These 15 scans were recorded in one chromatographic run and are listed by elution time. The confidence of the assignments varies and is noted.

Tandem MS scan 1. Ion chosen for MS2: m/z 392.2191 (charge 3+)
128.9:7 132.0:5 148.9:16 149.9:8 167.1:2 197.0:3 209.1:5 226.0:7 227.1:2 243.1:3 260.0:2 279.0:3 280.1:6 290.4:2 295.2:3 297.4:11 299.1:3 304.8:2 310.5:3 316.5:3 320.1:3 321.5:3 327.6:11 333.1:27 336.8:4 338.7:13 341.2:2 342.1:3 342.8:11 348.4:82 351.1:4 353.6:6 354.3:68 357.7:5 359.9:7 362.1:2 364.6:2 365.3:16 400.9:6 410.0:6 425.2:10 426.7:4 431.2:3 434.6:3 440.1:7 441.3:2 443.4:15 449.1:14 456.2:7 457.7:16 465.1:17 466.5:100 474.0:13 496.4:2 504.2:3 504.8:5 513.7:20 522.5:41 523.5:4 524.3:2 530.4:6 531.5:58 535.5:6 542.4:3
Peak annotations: 132.0 [y1] | 466.5 [y8^2] | 354.3 [y9^3] | 522.5 [b9^2]
Peptide candidates:
* DKGRLSKEEI - 85%
* something else - 15%

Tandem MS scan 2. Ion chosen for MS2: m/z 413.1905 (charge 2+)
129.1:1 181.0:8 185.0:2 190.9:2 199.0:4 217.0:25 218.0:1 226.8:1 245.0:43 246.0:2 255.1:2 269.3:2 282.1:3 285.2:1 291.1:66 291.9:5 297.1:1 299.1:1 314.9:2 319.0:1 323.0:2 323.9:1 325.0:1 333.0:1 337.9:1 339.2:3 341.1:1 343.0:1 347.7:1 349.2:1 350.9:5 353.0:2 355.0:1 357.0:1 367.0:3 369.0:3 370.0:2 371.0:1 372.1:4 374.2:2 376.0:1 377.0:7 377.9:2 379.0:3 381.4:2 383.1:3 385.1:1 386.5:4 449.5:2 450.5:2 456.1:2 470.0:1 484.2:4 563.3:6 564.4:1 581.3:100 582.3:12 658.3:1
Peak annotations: 383.1 [y3] | 484.2 [y4] | 581.3 [y5] | 291.1 [y5^2] | 245.0 [b2] | 563.3 [y5-H2O] | 217.0 [a2] | 564.4 [y5-H2O iso1] | 582.3 [y5 iso1]
Peptide candidates:
* DEPTNHL - 95%

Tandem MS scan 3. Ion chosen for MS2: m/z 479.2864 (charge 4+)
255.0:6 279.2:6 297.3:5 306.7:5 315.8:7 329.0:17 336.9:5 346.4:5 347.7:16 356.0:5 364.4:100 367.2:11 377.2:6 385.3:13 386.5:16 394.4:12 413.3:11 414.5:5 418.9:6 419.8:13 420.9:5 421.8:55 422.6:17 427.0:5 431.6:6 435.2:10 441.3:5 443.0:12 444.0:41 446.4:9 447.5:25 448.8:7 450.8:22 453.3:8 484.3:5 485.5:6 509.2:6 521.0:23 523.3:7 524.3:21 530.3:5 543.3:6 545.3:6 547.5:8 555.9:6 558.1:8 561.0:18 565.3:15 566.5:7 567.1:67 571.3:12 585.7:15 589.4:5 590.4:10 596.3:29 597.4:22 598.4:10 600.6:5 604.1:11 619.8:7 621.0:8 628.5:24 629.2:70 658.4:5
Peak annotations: no ion series assigned
Peptide candidates: no peptide assigned

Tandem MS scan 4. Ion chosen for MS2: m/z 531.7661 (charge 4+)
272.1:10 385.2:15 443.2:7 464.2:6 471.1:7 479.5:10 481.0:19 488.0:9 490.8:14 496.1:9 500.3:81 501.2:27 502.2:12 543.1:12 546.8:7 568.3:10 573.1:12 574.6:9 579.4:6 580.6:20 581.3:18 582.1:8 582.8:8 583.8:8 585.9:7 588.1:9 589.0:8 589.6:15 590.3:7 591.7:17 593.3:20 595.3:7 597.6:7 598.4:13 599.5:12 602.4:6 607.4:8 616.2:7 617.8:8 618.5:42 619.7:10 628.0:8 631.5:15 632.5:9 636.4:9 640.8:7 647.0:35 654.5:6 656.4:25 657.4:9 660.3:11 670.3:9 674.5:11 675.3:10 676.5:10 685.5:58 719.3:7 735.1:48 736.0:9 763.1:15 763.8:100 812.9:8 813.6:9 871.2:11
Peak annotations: no ion series assigned
Peptide candidates: unassigned

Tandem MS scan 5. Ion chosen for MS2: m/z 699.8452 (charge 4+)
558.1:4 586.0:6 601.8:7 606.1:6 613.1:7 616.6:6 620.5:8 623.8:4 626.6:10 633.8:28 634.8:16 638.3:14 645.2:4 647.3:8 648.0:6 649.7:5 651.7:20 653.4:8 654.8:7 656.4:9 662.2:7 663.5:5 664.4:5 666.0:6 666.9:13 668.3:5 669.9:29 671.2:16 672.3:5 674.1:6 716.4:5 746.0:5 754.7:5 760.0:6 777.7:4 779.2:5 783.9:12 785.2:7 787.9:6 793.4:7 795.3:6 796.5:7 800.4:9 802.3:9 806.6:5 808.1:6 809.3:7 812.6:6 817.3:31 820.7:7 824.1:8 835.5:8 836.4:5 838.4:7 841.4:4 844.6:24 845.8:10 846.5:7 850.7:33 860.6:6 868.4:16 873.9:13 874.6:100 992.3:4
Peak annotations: 716.4 [b6] | 873.9 [b16^2] | 783.9 [b22^3] | 850.7 [b24^3] | 824.1 [y17-H2O^2]
Peptide candidates:
* DKHYGDPTFASSGVKRGEGLM[+15.9949]VVTATG - 80%
* something else - 20%

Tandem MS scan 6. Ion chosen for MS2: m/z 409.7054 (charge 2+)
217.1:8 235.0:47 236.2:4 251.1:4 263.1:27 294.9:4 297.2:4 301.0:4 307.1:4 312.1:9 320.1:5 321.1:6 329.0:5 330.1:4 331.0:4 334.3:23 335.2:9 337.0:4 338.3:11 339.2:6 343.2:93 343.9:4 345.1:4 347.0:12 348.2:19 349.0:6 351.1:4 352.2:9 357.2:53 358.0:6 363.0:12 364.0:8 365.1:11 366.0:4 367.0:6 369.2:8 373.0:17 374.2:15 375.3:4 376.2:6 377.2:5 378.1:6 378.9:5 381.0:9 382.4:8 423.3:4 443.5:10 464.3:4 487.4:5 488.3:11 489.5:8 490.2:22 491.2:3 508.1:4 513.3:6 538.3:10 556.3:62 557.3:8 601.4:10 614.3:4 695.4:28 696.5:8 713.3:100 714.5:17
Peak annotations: 443.5 [y4] | 556.3 [y5] | 352.2 [y6^2] | 263.1 [b2] | 376.2 [b3] | 513.3 [b4] | 614.3 [b5] | 713.3 [b6] | 357.2 [b6^2] | 538.3 [y5-H2O] | 695.4 [b6-H2O] | 235.0 [a2] | 348.2 [a3] | 557.3 [y5 iso1] | 696.5 [b6-H2O iso1] | 714.5 [b6 iso1]
Peptide candidates:
* DFLHTVS - 95%

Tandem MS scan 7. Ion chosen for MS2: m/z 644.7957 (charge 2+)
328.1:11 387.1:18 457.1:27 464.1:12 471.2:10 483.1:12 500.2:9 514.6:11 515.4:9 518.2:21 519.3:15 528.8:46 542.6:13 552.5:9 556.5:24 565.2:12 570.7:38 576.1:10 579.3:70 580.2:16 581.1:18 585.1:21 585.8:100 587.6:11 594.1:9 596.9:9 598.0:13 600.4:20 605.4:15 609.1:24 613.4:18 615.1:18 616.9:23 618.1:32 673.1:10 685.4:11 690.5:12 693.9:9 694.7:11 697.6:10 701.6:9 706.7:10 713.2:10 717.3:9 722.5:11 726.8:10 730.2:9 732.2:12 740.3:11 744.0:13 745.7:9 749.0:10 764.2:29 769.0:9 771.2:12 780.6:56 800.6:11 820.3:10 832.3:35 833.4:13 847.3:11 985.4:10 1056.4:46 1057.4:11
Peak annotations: 518.2 [y4] | 832.3 [y6] | 328.1 [b3] | 457.1 [b4] | 771.2 [b6] | 1056.4 [b8] | 528.8 [b8^2] | 579.3 [b9^2] | 500.2 [y4-H2O] | 833.4 [y6 iso1] | 1057.4 [b8 iso1]
Peptide candidates:
* DPDEWQRETL - 85%
* something else - 15%

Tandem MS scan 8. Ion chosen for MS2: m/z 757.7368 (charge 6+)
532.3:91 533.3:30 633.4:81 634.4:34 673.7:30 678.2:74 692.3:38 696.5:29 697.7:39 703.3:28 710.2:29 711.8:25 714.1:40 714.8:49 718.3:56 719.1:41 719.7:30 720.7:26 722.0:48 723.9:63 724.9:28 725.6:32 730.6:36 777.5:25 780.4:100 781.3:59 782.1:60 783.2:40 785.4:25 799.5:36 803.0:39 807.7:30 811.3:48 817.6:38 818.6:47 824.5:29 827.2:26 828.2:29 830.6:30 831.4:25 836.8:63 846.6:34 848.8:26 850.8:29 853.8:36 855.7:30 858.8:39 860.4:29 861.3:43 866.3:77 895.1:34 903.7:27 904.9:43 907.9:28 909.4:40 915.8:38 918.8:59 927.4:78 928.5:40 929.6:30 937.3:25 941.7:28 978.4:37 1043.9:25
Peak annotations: 532.3 [y4] | 633.4 [y5] | 780.4 [y6] | 927.4 [y7] | 718.3 [b6] | 533.3 [y4 iso1] | 634.4 [y5 iso1] | 781.3 [y6 iso1] | 928.5 [y7 iso1]
Peptide candidates:
* DTFKEPTQRSAARKTVKKTFEEKYQSGKSAWFFTPLRF - 90%

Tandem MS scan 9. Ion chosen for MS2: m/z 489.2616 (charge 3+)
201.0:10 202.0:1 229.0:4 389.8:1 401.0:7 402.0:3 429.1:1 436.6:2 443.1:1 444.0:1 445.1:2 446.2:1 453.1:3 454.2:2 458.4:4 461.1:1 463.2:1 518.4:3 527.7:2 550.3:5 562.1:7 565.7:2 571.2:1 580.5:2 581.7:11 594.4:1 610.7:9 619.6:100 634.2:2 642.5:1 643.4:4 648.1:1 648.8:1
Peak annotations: 550.3 [y4] | 562.1 [y9^2] | 619.6 [y10^2] | 229.0 [b2] | 201.0 [a2] | 610.7 [y10-H2O^2 or y10-NH3^2]
Peptide candidates:
* DIDSSERIRLVY - 80%
* something else - 20%

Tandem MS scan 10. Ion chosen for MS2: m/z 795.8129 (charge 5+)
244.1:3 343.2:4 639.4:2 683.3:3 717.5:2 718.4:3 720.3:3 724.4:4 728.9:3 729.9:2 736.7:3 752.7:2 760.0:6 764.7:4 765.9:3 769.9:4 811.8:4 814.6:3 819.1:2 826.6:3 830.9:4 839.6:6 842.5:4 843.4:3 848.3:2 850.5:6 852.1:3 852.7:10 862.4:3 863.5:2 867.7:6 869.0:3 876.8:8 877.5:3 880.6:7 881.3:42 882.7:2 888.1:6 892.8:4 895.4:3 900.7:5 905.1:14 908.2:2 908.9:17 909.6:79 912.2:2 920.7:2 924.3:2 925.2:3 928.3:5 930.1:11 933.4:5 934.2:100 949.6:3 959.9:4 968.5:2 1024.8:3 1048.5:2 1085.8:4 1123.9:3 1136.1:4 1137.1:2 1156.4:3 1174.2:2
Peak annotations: 933.4 [y7] | 909.6 [y15^2] | 244.1 [b2] | 343.2 [b3]
Peptide candidates:
* DQVLNSTNVKTNLSFYGFEQKKNTPSTFRHIITF - 90%

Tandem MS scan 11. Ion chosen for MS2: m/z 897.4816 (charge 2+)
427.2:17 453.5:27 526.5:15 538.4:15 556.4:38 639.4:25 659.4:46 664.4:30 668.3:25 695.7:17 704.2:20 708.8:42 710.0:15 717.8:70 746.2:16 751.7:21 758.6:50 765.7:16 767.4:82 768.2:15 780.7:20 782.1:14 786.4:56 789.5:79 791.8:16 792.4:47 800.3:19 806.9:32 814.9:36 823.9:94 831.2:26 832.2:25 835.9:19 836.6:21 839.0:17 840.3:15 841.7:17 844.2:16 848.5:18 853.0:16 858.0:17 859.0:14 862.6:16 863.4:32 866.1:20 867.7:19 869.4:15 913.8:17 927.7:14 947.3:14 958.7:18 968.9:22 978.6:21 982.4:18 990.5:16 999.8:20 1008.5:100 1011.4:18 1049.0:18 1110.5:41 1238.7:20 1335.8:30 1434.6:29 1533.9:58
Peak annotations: 786.4 [y7] | 1110.5 [y10] | 1238.7 [y11] | 789.5 [y14^2] | 840.3 [y15^2] | 556.4 [b5] | 1008.5 [b9] | 1335.8 [b12] | 1434.6 [b13] | 717.8 [b13^2] | 1533.9 [b14] | 767.4 [b14^2] | 823.9 [b15^2] | 538.4 [b5-H2O] | 862.6 [b8-H2O] | 990.5 [b9-H2O]
Peptide candidates:
* DTPEIKPVQPTEVVLE - 99%

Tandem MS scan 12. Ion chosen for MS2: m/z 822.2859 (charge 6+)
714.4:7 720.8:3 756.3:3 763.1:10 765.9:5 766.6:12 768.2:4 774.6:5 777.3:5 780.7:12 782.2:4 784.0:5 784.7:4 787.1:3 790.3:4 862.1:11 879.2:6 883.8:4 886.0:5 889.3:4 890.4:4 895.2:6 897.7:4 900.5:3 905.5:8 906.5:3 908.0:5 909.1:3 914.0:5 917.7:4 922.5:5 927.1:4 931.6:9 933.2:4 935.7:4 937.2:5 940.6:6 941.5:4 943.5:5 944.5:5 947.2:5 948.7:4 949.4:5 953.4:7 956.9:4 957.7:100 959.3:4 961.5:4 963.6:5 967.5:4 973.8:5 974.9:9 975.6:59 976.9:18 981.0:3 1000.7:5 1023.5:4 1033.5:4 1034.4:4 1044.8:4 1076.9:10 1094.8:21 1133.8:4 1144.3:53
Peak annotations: no ion series assigned
Peptide candidates: unidentified

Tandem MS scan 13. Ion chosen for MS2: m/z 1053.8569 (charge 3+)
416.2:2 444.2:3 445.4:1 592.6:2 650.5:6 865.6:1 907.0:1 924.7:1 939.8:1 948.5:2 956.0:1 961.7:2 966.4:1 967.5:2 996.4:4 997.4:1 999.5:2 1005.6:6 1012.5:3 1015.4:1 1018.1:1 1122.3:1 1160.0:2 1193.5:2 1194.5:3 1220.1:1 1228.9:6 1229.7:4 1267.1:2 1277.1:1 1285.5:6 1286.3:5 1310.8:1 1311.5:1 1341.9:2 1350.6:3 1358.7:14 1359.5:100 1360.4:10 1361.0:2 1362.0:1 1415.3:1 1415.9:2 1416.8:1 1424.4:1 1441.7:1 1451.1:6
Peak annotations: 1358.7 [y24^2] | 444.2 [b4] | 416.2 [a4]
Peptide candidates:
* DTNIPSSEYQMGTSKVFIKNPETLFALE - 60%
* something else - 40%

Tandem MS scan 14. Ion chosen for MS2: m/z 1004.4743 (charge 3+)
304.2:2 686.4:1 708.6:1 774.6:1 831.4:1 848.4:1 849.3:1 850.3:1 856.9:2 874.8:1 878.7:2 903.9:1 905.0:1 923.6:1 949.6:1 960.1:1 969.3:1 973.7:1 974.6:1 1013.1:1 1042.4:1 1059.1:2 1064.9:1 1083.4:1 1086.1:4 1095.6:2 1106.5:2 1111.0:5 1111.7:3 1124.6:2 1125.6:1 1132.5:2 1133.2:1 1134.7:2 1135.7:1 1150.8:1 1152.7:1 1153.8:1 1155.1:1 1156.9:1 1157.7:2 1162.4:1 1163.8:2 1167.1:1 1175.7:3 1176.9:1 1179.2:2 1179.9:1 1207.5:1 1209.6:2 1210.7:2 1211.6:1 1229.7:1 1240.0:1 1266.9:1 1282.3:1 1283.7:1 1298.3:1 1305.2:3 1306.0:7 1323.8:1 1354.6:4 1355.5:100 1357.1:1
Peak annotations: 304.2 [y3] | 1305.2 [b23^2] | 1354.6 [b24^2] | 1106.5 [y10-H2O]
Peptide candidates:
* DEC[+57.0215]AVGIRNC[+57.0215]DANAPLMIYVSKMVPTS - 90%

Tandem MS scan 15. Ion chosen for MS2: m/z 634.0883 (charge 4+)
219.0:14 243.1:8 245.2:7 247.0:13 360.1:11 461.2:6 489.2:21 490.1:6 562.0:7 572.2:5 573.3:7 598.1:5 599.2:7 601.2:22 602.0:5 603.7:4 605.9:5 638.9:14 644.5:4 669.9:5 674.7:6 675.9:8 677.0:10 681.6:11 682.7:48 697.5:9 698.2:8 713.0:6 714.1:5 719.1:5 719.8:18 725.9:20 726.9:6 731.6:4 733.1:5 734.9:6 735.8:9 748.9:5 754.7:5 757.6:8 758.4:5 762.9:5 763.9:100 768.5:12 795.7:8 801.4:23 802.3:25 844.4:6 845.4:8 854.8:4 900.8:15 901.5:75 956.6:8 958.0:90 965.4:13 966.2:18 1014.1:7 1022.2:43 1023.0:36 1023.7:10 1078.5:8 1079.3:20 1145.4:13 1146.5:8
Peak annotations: 245.2 [y2] | 682.7 [y19^3] | 247.0 [b2] | 360.1 [b3] | 489.2 [b4] | 677.0 [b12^2] | 1145.4 [b21^2] | 901.5 [b16-H2O^2] | 219.0 [a2] | 461.2 [a4] | 490.1 [b4 iso1]
Peptide candidates:
* DMLEPGC[+57.0215]SVLLHHKAMSIVGLLL - 85%
* something else - 15%

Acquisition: The analysed material came from Schizosaccharomyces pombe OY26. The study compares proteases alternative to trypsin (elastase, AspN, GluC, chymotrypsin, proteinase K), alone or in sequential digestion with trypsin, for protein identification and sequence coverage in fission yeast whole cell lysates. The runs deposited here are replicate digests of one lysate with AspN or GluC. The sample: strain: oy26; material: whole cell lysate; extract: in-gel digest with AspN. The protease used was Asp-N. Acquisition details: instrument LTQ Orbitrap Elite, fragmentation CID. Low-resolution MS/MS; allow 0.5 m/z on fragment masses.